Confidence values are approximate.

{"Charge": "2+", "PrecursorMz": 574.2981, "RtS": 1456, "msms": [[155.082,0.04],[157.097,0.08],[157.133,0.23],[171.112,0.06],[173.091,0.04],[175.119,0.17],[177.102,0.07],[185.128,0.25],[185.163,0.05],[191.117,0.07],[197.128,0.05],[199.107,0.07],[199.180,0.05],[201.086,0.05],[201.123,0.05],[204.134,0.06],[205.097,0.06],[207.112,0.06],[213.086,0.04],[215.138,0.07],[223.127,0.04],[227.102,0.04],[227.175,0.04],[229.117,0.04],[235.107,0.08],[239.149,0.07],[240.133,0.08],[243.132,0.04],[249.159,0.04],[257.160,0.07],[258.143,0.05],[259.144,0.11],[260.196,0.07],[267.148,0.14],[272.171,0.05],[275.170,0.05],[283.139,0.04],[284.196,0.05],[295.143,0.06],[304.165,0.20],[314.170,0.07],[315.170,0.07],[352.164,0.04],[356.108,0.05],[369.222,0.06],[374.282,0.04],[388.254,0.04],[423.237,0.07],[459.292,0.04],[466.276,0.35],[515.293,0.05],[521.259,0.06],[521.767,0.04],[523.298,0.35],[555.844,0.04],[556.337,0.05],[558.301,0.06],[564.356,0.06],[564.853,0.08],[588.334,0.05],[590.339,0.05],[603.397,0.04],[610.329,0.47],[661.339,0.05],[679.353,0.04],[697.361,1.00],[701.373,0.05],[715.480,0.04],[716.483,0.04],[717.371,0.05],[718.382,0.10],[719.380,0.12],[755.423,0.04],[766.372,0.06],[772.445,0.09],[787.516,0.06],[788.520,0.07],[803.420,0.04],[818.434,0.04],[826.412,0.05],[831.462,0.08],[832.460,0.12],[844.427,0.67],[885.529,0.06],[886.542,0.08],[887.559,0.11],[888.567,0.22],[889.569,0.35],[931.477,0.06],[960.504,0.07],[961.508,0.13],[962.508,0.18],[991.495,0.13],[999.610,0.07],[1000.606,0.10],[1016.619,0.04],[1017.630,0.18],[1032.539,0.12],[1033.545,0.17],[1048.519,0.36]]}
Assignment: VGFFSSGPPPR
How sure: 99%
Modifications: none; Precursor error: -0.5 ppm; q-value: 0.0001; Neutral mass: 1146.582 Da; Residues the ladder does not order: none
Marked peaks: y7 at 697.36, y8 at 844.43, y6 at 610.33, y10 at 1048.52, y4 at 466.28, y5 at 523.30, b3 at 304.17, y1 at 175.12, y9 at 991.50, b2 at 157.10, y3 at 369.22, y8-H2O at 826.41, y2 at 272.17, internal-GFF at 352.16, y7-H2O at 679.35

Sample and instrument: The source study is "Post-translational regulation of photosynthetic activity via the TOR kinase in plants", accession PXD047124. Species sampled: Nicotiana benthamiana. Experimental condition: material: leaf; treatment: biotin labelling; extract: streptavidin enrichment of biotinylated proteins. Digest: trypsin. Precursors were fragmented using HCD; instrument: Q Exactive.